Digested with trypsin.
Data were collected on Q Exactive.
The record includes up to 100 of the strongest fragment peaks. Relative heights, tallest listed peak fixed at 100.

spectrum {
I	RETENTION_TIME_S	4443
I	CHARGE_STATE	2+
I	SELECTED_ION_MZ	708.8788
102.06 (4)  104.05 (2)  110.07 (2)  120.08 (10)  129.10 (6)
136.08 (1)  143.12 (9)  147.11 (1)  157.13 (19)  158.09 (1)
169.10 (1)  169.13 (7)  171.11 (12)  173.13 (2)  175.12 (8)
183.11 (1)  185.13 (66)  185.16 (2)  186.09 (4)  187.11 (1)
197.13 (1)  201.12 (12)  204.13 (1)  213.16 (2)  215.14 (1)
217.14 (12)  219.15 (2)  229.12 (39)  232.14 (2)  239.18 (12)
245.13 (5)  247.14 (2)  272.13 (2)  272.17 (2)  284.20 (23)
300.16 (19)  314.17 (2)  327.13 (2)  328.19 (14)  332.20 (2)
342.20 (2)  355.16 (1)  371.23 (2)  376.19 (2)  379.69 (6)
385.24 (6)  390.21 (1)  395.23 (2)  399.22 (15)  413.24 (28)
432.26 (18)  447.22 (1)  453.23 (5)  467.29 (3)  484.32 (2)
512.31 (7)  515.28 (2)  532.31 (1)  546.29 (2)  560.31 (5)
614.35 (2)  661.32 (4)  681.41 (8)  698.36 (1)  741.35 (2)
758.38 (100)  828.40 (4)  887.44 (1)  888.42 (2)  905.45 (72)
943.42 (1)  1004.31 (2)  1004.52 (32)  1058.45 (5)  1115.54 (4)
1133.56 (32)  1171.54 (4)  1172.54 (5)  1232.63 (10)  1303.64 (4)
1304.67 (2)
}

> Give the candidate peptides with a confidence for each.
* IAVEVFPNDSLGR, firm

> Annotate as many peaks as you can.
* 758.38 = y7
* 905.45 = y8
* 185.13 = b2
* 229.12 = int(VE)
* 1133.56 = y10
* 1004.52 = y9
* 413.24 = b4
* 284.20 = b3
* 157.13 = a2
* 300.16 = int(AVE)
* 432.26 = y4
* 399.22 = int(AVEV)
* 328.19 = int(VEV)
* 171.11 = int(AV)
* 201.12 = int(SL)
* 1232.63 = y11
* 120.08 = immonium F
* 143.12 = int(AV-CO)
* 175.12 = y1
* 512.31 = b5
* 385.24 = a4
* 379.69 = y7²⁺
* 453.23 = y8²⁺
* 661.32 = y6
* 1115.54 = y10-H2O
* 102.06 = immonium E
* 376.19 = int(EVF)
* 219.15 = int(VF-CO)
* 395.23 = b4-H2O
* 484.32 = a5
* 232.14 = y2
* 888.42 = y8-NH3
* 173.13 = int(SL-CO)
* 741.35 = y7-NH3
* 247.14 = int(VF)
* 327.13 = int(PND)
* 158.09 = y1-NH3
* 887.44 = y8-H2O
* 183.11 = int(SL-H2O)